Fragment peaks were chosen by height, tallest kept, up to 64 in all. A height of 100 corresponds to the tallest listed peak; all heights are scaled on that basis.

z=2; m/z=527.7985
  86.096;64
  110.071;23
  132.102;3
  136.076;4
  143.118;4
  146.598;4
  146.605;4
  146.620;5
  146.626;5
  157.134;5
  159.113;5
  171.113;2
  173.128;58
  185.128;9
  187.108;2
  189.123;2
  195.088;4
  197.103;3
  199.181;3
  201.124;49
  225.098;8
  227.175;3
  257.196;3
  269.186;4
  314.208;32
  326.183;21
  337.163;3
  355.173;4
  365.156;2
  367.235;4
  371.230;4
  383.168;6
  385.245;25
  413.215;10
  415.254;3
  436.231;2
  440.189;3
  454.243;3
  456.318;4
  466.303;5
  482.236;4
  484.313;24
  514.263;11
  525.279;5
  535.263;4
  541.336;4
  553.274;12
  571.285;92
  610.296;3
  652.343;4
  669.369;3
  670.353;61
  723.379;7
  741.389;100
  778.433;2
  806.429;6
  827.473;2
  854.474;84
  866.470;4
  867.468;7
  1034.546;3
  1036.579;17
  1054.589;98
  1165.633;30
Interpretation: SLIAVGTSHGL
Confidence in the match: almost certain
Alternative assignments: none close
PTMs: none
Mass error: +0.6 ppm
Source protein: Vacuolar protein sorting-associated protein 8 homolog (VPS8, Q8N3P4)
Residues: 164-174
Species: Homo sapiens
Neutral mass: 1053.582 Da
Interpreted peaks: 86.10 (L/I immonium) | 110.07 (H immonium) | 132.10 (y1) | 157.13 (int IA-28) | 171.11 (y2-18) | 173.13 (a2) | 185.13 (int IA) | 189.12 (y2) | 195.09 (int HG) | 197.10 (int SH-28) | 199.18 (int LI-28) | 201.12 (b2) | 225.10 (int SH) | 227.18 (int LI) | 314.21 (b3) | 326.18 (y3) | 367.24 (b4-18) | 383.17 (int GTSH) | 385.25 (b4) | 413.22 (y4) | 456.32 (a5) | 466.30 (b5-18) | 484.31 (b5) | 514.26 (y5) | 541.34 (b6) | 553.27 (y6-18) | 571.29 (y6) | 652.34 (y7-18) | 670.35 (y7) | 723.38 (y8-18) | 741.39 (y8) | 854.47 (y9) | 866.47 (b9) | 1054.59 (p)

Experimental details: Sample: Homo sapiens. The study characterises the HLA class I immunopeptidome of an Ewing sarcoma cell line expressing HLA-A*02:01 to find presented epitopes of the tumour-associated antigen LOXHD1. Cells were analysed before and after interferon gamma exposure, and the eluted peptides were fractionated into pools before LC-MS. The sample: run type: fraction series; strain: SK-N-MC expressing HLA-A*02:01; material: cells; health: Ewing sarcoma; treatment: untreated; extract: HLA class I peptides (bb7.2 immunoprecipitation); fraction: 2. No protease step here; the peptides were measured undigested. MS instrument: Orbitrap Fusion.